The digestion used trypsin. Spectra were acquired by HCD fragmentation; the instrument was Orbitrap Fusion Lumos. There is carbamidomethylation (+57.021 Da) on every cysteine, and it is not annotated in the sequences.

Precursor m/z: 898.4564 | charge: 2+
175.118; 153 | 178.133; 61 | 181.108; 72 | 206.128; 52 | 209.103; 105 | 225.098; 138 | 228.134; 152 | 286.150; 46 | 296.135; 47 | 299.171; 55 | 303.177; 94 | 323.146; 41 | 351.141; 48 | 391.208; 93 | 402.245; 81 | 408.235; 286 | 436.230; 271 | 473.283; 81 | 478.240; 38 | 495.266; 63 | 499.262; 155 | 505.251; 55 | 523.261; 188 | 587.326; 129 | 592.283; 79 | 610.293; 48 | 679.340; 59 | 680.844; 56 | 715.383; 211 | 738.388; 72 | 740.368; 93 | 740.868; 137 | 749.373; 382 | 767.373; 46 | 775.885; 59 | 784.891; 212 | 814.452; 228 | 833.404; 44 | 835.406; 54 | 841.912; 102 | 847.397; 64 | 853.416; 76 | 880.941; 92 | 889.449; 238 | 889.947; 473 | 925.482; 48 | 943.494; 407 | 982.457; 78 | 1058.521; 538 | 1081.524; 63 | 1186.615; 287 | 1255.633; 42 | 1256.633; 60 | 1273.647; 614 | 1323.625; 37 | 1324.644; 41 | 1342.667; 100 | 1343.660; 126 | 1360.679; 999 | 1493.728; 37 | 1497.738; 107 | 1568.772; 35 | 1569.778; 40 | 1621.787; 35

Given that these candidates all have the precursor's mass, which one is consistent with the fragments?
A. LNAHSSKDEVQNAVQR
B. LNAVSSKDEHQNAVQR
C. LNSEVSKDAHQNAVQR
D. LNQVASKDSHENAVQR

Option A. Matched b and y fragment ions: 30 for A, 17 for B, 14 for C and 15 for D.

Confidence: near certain, 99%
Labelled peaks: 1360.679 is y12; 1273.647 is y11; 1058.521 is y9; 889.947 is parent-17^2; 943.494 is y8; 749.373 is y13^2; 1186.615 is y10; 408.235 is a4; 436.230 is b4; 889.449 is parent-18^2; 814.452 is y7; 784.891 is y14^2; 715.383 is y6; 523.261 is b5; 175.118 is y1; 228.134 is b2; 225.098 is HS internal; 740.868 is y13-18^2+i; 587.326 is y5; 1343.660 is y12-17; 1497.738 is y13; 209.103 is AH internal; 841.912 is y15^2; 1342.667 is y12-18; 303.177 is y2; 740.368 is y13-18^2; 402.245 is y3; 473.283 is y4; 592.283 is b6-18; 982.457 is b9; 853.416 is b8; 738.388 is b7; 181.108 is AH-28 internal; 1081.524 is b10; 495.266 is a5; 1256.633 is y11-18+i; 775.885 is y14-18^2; 680.844 is y12^2; 299.171 is b3; 505.251 is b5-18; 835.406 is b8-18; 610.293 is b6; 925.482 is y8-18; 296.135 is AHS internal; 286.150 is y2-17; 833.404 is y15-17^2; 1255.633 is y11-18; 323.146 is NAH internal; 1569.778 is y14+i; 1323.625 is b12; 1493.728 is b14; 1568.772 is y14; 1621.787 is b15